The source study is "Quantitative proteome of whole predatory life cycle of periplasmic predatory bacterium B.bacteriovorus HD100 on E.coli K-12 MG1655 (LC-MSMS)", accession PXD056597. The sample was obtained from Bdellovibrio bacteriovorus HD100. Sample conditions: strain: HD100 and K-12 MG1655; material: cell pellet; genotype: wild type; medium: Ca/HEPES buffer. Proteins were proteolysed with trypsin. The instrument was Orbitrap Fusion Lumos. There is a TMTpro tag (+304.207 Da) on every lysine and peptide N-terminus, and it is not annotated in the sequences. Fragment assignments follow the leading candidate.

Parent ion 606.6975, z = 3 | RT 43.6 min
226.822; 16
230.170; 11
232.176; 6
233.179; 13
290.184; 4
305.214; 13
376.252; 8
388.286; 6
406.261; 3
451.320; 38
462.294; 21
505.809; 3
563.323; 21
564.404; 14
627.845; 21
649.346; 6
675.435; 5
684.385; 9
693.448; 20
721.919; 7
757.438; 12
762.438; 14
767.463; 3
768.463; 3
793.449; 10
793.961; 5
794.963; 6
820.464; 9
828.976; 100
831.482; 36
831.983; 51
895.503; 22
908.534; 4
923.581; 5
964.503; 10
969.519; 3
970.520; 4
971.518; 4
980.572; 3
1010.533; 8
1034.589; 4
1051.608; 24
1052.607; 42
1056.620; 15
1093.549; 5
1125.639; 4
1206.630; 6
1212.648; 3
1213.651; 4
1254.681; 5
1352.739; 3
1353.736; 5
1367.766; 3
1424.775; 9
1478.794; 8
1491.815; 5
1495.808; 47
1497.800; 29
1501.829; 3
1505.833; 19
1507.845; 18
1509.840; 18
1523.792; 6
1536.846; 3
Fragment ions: 451.320: y1, 564.404: y2, 693.448: y3, 895.503: y5, 1010.533: y6, 721.919: y7^2, 376.252: b1, 923.581: b3, 462.294: b3^2, 505.809: b4^2, 1125.639: b5, 563.323: b5^2, 1254.681: b6, 627.845: b6^2, 1367.766: b7, 684.385: b7^2, 675.435: y3-H2O, 305.214: cleaved tag
Potential peptides:
1) AKDSDEIK, 99%
Mods: only the fixed ones | Molecular formula: C61[13C]21H139N13[15N]6O25 | Calculated monoisotopic mass: 1817.0716 Da | Precursor mass error: -0.5 ppm | Explained intensity: 27% | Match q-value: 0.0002 | Protein match: Ribosome maturation factor RimM (rimM, Q6ML96) | Residues the ladder does not order: none